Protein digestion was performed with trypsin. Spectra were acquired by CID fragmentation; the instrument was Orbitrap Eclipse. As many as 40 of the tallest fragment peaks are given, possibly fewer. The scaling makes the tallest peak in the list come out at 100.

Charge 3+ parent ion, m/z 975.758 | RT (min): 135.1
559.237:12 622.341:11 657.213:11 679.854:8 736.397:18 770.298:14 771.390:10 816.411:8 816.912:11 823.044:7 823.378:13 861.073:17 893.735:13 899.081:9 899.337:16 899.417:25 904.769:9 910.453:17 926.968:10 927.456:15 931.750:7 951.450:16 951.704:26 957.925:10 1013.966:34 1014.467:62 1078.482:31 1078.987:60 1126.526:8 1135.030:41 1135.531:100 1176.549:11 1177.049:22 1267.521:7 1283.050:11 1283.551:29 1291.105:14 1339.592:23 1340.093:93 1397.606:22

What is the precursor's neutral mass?
2924.252 Da, where the mass equals 3 times (m/z − 1.00728).

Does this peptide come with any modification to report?
Yes. To be listed: a TMT 6/10/11-plex tag on the N-terminus, a TMT 6/10/11-plex tag on K6, carbamidomethylation on C9, phosphorylation on S10 and phosphorylation on T15.

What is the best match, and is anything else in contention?
1. [+229.1629]-YNTYDK[+229.1629]DIC[+57.0215]S[+79.9663]DIELT[+79.9663]DIDN: very high

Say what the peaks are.
  559.237 y5-H3PO4
  622.341 b6^2
  657.213 y5
  679.854 b7^2
  736.397 b8^2
  770.298 y6
  771.390 b4
  816.411 b9^2
  816.912 b9^2 13C
  899.337 y7
  1013.966 b12^2
  1014.467 b12^2 13C
  1078.482 b13^2
  1078.987 b13^2 13C
  1126.526 b14-NH3^2
  1135.030 b14^2
  1135.531 b14^2 13C
  1176.549 b15-H3PO4^2
  1177.049 b15-H3PO4^2 13C
  1283.050 b16^2
  1283.551 b16^2 13C
  1339.592 b17^2